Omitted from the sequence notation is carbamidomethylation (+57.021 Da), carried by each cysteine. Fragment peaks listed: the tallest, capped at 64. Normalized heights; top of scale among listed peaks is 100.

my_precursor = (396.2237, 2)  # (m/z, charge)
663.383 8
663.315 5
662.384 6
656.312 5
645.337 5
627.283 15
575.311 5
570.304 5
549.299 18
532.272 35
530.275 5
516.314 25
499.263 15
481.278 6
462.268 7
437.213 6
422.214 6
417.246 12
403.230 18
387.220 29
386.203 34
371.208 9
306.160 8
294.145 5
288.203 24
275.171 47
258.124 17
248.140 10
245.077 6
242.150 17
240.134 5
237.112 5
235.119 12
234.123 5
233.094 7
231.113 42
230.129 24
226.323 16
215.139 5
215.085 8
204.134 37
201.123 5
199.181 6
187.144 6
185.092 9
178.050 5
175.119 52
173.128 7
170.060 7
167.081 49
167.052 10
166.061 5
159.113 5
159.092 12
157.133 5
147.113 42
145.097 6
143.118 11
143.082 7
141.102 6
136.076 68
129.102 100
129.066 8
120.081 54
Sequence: QFLQAGK
P(correct): 0.99
Protein match: Biliverdin reductase A (Blvra, P46844); Taxon: Rattus norvegicus; Neutral mass: 790.433 Da; Order not fixed by the main ion series: none
Fragment assignments: Imm-F (120.081), y1-H2O (129.102), y1 (147.113), y2 (204.134), a2 (248.140), b2-H2O (258.124), y3 (275.171), b3-H2O (371.208), y4-NH3 (386.203), precursor-H2O++ (387.220), y4 (403.230), b4-H2O (499.263), y5 (516.314), b5-H2O (570.304), b6 (645.337), y6 (663.383)

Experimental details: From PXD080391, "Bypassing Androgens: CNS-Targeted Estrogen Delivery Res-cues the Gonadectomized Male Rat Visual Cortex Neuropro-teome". Biological source: Rattus norvegicus. Recorded for this sample: strain: Brown Norway; material: visual cortex. Proteins were digested with trypsin. Analysis was carried out on Orbitrap Exploris 480.